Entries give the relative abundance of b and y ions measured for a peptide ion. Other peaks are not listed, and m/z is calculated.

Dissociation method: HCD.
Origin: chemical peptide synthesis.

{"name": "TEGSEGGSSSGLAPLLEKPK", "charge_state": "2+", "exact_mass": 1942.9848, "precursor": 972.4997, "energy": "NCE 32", "peaks": [[147.113,3,"y_1"],[231.098,27,"b_2"],[244.166,56,"y_2"],[288.119,15,"b_3"],[372.261,33,"y_3"],[375.151,12,"b_4"],[501.303,19,"y_4"],[504.194,4,"b_5"],[614.387,16,"y_5"],[705.269,4,"b_8"],[720.906,6,"y_15++"],[785.428,4,"y_16++"],[824.524,100,"y_7"],[857.455,17,"y_18++"],[895.561,35,"y_8"],[1008.645,10,"y_9"],[1065.667,23,"y_10"],[1152.699,21,"y_11"],[1239.731,21,"y_12"],[1326.763,13,"y_13"],[1330.612,4,"b_15"],[1383.784,6,"y_14"],[1440.806,16,"y_15"]]}

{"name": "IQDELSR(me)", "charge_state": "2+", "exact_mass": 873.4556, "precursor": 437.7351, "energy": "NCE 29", "peaks": [[189.135,5,"y_1"],[242.150,12,"b_2"],[276.167,11,"y_2"],[357.177,2,"b_3"],[381.193,3,"y_6++"],[389.251,10,"y_3"],[518.293,17,"y_4"],[633.320,100,"y_5"],[761.379,34,"y_6"]]}

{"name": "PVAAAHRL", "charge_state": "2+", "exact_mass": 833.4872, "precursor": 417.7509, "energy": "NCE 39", "peaks": [[132.102,7,"y_1"],[197.128,26,"b_2"],[268.166,9,"b_3"],[288.203,4,"y_2"],[425.262,8,"y_3"],[496.299,10,"y_4"],[567.336,28,"y_5"],[638.373,100,"y_6"],[737.442,38,"y_7"]]}

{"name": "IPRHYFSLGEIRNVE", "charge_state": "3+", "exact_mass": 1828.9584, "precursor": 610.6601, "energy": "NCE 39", "peaks": [[148.060,9,"y_1"],[211.144,7,"b_2"],[247.129,3,"y_2"],[252.656,12,"b_4++"],[334.187,21,"b_5++"],[367.245,29,"b_3"],[407.722,8,"b_6++"],[451.238,18,"b_7++"],[504.304,92,"b_4"],[517.273,14,"y_4"],[600.812,3,"b_10++"],[630.357,64,"y_5"],[667.367,35,"b_5"],[735.404,3,"b_12++"],[759.400,14,"y_6"],[792.426,6,"b_13++"],[814.436,8,"b_6"],[816.421,100,"y_7"],[858.944,24,"y_14++"],[901.468,10,"b_7"],[929.505,26,"y_8"],[1016.537,41,"y_9"],[1163.605,9,"y_10"],[1200.616,3,"b_10"],[1326.669,3,"y_11"]]}

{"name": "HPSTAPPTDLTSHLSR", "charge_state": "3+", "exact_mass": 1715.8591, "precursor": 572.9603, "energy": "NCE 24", "peaks": [[235.119,78,"b_2"],[407.233,22,"y_7++"],[494.236,33,"b_5"],[512.294,11,"y_4"],[599.326,33,"y_5"],[612.323,100,"y_11++"],[700.374,33,"y_6"],[741.881,44,"y_14++"],[790.407,56,"y_15++"],[904.416,22,"b_9"]]}

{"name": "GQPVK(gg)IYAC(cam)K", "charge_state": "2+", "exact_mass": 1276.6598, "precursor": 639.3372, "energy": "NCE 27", "peaks": [[147.113,2,"y_1"],[186.087,15,"b_2"],[307.143,3,"y_2"],[378.181,2,"y_3"],[541.244,4,"y_4"],[546.797,100,"y_8++"],[654.328,6,"y_5"],[896.466,8,"y_6"],[995.534,2,"y_7"],[1092.587,39,"y_8"]]}

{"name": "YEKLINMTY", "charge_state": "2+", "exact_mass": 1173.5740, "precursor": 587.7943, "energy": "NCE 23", "peaks": [[182.081,92,"y_1"],[283.129,100,"y_2"],[293.113,33,"b_2"],[381.213,4,"b_6++"],[414.169,13,"y_3"],[421.208,8,"b_3"],[446.733,20,"b_7++"],[497.257,58,"b_8++"],[528.212,25,"y_4"],[534.292,20,"b_4"],[641.296,4,"y_5"],[647.376,53,"b_5"],[754.380,4,"y_6"],[761.419,27,"b_6"],[882.475,42,"y_7"],[892.460,69,"b_7"],[993.507,61,"b_8"],[1011.518,9,"y_8"]]}

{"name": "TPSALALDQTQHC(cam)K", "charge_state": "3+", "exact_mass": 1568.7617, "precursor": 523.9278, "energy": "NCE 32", "peaks": [[147.113,12,"y_1"],[199.108,49,"b_2"],[222.605,3,"y_3++"],[286.140,9,"b_3"],[307.143,47,"y_2"],[337.158,7,"y_5++"],[357.177,12,"b_4"],[401.187,13,"y_6++"],[444.202,43,"y_3"],[458.701,20,"y_7++"],[470.261,11,"b_5"],[515.243,33,"y_8++"],[541.298,21,"b_6"],[550.761,71,"y_9++"],[572.261,16,"y_4"],[607.303,57,"y_10++"],[642.822,39,"y_11++"],[654.382,5,"b_7"],[673.309,41,"y_5"],[686.338,100,"y_12++"],[734.864,25,"y_13++"],[769.409,7,"b_8"],[801.367,21,"y_6"],[897.468,1,"b_9"],[916.394,57,"y_7"],[1029.478,37,"y_8"],[1100.515,30,"y_9"],[1213.599,5,"y_10"]]}

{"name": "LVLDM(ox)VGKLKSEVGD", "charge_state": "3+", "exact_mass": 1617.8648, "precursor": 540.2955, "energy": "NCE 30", "peaks": [[134.045,5,"y_1"],[191.066,5,"y_2"],[213.160,22,"b_2"],[290.135,4,"y_3"],[506.209,1,"y_5"],[589.808,10,"y_11++"],[634.304,4,"y_6"],[647.321,14,"y_12++"],[703.863,100,"y_13++"],[744.396,1,"b_7"],[747.388,4,"y_7"],[753.398,21,"y_14++"],[875.483,2,"y_8"],[932.505,8,"y_9"],[1031.573,3,"y_10"]]}

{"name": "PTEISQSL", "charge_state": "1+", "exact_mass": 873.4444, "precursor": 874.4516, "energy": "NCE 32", "peaks": [[132.102,2,"y_1"],[199.108,17,"b_2"],[219.134,3,"y_2"],[328.150,100,"b_3"],[347.193,5,"y_3"],[434.225,3,"y_4"],[441.234,40,"b_4"],[528.266,16,"b_5"],[547.309,2,"y_5"],[656.325,8,"b_6"],[743.357,6,"b_7"]]}

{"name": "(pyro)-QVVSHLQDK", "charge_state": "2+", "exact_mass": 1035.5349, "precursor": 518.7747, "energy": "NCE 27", "peaks": [[147.113,30,"y_1"],[211.108,4,"b_2"],[262.140,36,"y_2"],[310.176,23,"b_3"],[320.674,24,"y_5++"],[364.190,100,"y_6++"],[390.198,30,"y_3"],[397.208,13,"b_4"],[413.725,70,"y_7++"],[463.259,2,"y_8++"],[503.282,60,"y_4"],[534.267,40,"b_5"],[640.341,49,"y_5"],[647.351,27,"b_6"],[727.373,78,"y_6"],[775.410,27,"b_7"],[826.442,11,"y_7"],[890.437,38,"b_8"]]}

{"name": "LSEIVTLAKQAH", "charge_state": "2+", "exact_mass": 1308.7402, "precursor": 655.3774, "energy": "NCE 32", "peaks": [[156.077,93,"y_1"],[201.123,38,"b_2"],[227.114,30,"y_2"],[330.166,100,"b_3"],[355.172,28,"y_3"],[384.722,10,"y_7++"],[434.256,9,"y_8++"],[443.250,20,"b_4"],[483.267,37,"y_4"],[490.798,5,"y_9++"],[542.324,21,"b_10++"],[554.305,42,"y_5"],[555.319,9,"y_10++"],[598.835,6,"y_11++"]]}

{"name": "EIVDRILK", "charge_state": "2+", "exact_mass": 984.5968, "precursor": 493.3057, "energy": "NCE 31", "peaks": [[147.113,26,"y_1"],[243.134,18,"b_2"],[260.197,12,"y_2"],[372.242,18,"y_6++"],[428.784,8,"y_7++"],[529.382,9,"y_4"],[613.330,11,"b_5"],[644.409,31,"y_5"],[743.477,100,"y_6"],[839.499,17,"b_7"],[856.561,7,"y_7"]]}

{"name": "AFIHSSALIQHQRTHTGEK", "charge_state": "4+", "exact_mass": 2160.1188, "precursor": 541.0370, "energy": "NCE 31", "peaks": [[147.113,20,"y_1"],[191.099,2,"y_5+++"],[219.113,30,"b_2"],[333.177,10,"y_3"],[365.188,12,"y_9+++"],[434.225,10,"y_4"],[445.569,9,"y_11+++"],[469.256,3,"b_4"],[478.749,15,"y_8++"],[483.264,3,"y_12+++"],[506.943,2,"y_13+++"],[547.279,53,"y_9++"],[556.288,5,"b_5"],[564.964,19,"y_15+++"],[571.283,3,"y_5"],[610.650,100,"y_16+++"],[611.308,74,"y_10++"],[643.320,8,"b_6"],[648.345,20,"y_17+++"],[667.850,43,"y_11++"],[672.331,9,"y_6"],[697.368,10,"y_18+++"],[714.357,31,"b_7"],[724.392,17,"y_12++"],[759.910,15,"y_13++"],[803.426,20,"y_14++"],[827.441,32,"b_8"],[828.432,14,"y_7"],[846.942,47,"y_15++"],[915.472,5,"y_16++"],[940.525,5,"b_9"]]}